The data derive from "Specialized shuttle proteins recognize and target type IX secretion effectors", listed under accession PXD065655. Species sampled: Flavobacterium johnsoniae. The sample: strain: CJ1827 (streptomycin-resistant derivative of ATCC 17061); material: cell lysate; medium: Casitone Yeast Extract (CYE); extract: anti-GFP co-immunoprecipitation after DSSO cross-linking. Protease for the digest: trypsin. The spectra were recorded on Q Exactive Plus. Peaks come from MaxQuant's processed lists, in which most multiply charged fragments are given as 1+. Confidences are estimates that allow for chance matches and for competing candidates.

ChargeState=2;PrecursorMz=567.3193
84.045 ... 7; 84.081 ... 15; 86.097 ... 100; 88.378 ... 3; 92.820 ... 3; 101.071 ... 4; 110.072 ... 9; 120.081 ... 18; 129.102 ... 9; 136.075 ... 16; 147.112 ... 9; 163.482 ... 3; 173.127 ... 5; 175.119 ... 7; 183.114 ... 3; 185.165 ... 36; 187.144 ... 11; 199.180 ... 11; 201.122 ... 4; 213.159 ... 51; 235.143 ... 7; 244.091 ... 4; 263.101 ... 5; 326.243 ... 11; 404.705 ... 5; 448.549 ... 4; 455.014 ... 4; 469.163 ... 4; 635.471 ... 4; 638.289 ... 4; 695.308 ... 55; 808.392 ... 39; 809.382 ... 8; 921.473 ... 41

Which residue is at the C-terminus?
Arginine (R)

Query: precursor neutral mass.
1132.624 Da, which is the difference m/z − 1.00728 multiplied by 2.

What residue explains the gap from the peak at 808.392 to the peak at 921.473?
The residue mass of leucine or isoleucine (L/I) is 113.084, which matches the gap of 113.081.

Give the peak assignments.
- y1, 175.119
- y5, 638.289
- y6, 695.308
- y7, 808.392
- y8, 921.473
- b2, 213.159
- b3, 326.243
- a2, 185.165
- internal-EN, 244.091
- E-H2O immonium, 84.045
- L/I immonium, 86.097
- Y immonium, 136.075

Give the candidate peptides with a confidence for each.
IVILGGENYR
Assignment confidence: 0.99